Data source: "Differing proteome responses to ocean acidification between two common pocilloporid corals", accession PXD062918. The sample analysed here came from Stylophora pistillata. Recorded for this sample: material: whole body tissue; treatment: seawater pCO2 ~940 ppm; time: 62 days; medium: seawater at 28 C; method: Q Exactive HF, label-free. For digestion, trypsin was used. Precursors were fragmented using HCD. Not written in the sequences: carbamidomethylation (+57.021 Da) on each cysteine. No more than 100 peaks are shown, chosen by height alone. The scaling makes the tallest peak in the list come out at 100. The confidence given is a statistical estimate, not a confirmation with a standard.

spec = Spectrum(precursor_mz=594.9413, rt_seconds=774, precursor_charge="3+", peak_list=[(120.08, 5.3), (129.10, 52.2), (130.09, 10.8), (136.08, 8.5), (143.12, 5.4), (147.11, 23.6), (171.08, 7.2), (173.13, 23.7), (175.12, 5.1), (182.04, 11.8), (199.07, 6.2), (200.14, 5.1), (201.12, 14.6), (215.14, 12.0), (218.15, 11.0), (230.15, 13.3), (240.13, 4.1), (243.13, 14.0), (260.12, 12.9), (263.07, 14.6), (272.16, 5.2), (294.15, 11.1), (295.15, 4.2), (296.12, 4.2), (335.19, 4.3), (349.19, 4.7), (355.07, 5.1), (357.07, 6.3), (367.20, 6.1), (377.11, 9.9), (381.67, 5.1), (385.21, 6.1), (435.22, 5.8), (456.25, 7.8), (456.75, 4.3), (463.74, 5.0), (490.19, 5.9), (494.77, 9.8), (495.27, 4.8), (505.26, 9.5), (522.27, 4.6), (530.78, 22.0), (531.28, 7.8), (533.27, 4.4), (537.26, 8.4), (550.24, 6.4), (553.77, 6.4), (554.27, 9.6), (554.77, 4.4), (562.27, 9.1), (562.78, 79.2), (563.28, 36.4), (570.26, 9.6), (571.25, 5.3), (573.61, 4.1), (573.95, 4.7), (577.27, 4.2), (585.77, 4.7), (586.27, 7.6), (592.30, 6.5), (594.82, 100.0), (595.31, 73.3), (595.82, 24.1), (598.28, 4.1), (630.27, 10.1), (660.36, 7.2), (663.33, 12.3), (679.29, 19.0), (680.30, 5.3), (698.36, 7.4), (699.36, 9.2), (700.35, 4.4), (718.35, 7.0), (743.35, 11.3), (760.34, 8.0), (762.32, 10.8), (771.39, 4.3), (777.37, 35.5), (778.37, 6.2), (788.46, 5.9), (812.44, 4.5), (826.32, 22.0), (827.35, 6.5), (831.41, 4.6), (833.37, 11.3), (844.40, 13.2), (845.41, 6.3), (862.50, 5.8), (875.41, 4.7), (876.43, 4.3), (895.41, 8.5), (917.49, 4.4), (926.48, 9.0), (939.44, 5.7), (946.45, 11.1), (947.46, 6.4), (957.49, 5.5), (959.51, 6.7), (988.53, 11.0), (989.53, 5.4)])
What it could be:
- KQEEDLTLM(ox)EDSNSK: confident
Modified residues: oxidation on M9
Elemental formula: C71H119N19O32S
Calculated mass: 1781.7989 Da
Mass error: +1.8 ppm
Bonds covered: 8 of 14
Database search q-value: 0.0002
Protein: Myosin-10 (Myh10, A0A2B4SU04)
Residues the ladder does not order: K1-D5, S12-S14
Assignments:
mz,ion
129.10,y1-H2O
147.11,y1
826.32,y7
679.29,y6
844.40,b7
743.35,b6
130.09,y1-NH3
762.32,y7-CH4SO
630.27,b5
550.24,y5
845.41,b7 M+1
435.22,y4
957.49,b8
680.30,y6 M+1
875.41,y8-CH4SO
577.27,y10^2
240.13,b2-NH3
Looks chimeric with: DM(ox)NLKFEM(ox)K/2 at m/z 594.28, with b2 263.07, y2 294.15, b3 377.11, b4 490.19, y4 570.26, y5 698.36